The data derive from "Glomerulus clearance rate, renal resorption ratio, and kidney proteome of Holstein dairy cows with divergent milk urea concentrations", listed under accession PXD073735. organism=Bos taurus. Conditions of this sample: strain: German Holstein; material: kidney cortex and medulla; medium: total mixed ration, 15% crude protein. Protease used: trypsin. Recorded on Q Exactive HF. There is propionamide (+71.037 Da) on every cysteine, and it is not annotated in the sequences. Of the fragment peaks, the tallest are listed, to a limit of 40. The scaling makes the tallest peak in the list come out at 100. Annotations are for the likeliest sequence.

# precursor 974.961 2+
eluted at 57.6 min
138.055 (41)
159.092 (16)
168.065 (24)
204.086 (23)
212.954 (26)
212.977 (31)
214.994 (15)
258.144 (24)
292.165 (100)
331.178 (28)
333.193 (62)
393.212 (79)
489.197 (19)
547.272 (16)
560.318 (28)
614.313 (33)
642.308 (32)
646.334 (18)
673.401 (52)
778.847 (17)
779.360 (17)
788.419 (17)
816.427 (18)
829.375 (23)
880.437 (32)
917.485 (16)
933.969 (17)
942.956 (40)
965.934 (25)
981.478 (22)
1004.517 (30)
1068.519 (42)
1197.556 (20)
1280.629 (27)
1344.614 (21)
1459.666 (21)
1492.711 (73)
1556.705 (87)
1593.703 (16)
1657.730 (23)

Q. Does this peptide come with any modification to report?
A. Yes, list oxidation on M15.

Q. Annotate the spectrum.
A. 547.27 is y5, 880.44 is y8, 981.48 is y9, 1068.52 is y10, 1197.56 is y11, 1344.61 is y12, 1556.71 is y14, 778.85 is y14²⁺, 1657.73 is y15, 829.38 is y15²⁺, 292.17 is b2, 393.21 is b3, 1459.67 is b13, 917.49 is y9-CH4SO, 1004.52 is y10-CH4SO, 1280.63 is y12-CH4SO, 1492.71 is y14-CH4SO, 942.96 is prec-CH4SO²⁺, 489.20 is internal-PDFE

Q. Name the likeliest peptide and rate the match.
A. YKTPDFESTGLYGAM(+15.99)PR
Match probability: 99%

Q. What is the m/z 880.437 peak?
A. It is y8 at m/z 880.437: the last 8 residues (GLYGAMPR), charge 1+.

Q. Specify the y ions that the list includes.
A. y5, y8, y9, y10, y11, y12, y14 and y15.

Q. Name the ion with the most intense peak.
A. mz=292.165; ion=b2; description=the first 2 residues (YK), charge 1+

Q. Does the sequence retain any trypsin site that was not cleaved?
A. Uncut after K2; total 1.